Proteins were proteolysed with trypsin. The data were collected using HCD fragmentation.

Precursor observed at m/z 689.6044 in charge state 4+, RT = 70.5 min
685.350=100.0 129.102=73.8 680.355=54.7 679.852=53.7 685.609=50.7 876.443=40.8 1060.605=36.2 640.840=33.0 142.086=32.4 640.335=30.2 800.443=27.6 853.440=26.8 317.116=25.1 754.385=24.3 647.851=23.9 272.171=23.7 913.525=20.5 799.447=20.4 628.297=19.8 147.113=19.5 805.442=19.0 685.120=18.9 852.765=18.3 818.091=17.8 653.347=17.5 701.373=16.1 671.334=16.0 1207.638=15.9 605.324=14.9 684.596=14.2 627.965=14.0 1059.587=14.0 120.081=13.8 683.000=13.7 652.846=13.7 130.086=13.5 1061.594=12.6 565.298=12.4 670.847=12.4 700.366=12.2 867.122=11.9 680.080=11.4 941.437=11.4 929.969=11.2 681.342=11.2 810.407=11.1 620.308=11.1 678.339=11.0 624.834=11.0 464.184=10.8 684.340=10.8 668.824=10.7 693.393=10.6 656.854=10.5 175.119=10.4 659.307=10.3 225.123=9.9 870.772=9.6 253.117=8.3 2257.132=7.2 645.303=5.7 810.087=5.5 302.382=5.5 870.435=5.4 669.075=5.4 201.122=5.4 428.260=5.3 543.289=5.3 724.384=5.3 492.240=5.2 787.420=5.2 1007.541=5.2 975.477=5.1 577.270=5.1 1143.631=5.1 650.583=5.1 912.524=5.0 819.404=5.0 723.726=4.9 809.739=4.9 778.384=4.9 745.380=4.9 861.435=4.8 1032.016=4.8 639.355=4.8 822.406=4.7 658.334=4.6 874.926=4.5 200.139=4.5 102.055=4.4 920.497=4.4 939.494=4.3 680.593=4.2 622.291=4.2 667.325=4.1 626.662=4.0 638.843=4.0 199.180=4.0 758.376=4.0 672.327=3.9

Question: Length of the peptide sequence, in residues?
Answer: Length: 23 residues.

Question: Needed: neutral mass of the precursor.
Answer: 2754.388 Da, where the mass equals 4 times (m/z − 1.00728).

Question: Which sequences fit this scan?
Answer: KAEEEYKLEKEEEISNLKAAFEK
How sure: firm

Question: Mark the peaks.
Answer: 102.055 -> immonium E; 120.081 -> immonium F; 129.102 -> y1-H2O; 130.086 -> y1-NH3; 147.113 -> y1; 200.139 -> b2; 565.298 -> y5; 624.834 -> b10++; 626.662 -> y16+++; 680.355 -> b11-H2O++; 681.342 -> y12-NH3++; 685.350 -> precursor-NH3++++; 693.393 -> y6; 723.726 -> y18+++; 745.380 -> y13-H2O++; 754.385 -> y13++; 809.739 -> y20+++; 852.765 -> y21+++; 870.435 -> b22+++; 870.772 -> b22+++ isotope; 874.926 -> b14++; 876.443 -> y22+++; 939.494 -> y16++; 975.477 -> b16++; 1007.541 -> y9; 1032.016 -> b17++

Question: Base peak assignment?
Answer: m/z 685.350: precursor-NH3++++, the whole peptide after loss of ammonia.

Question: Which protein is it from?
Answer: Rho-associated protein kinase 1 (ROCK1, Q13464), residues 968 to 990.

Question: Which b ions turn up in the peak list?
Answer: b2, b10, b14, b16, b17 and b22.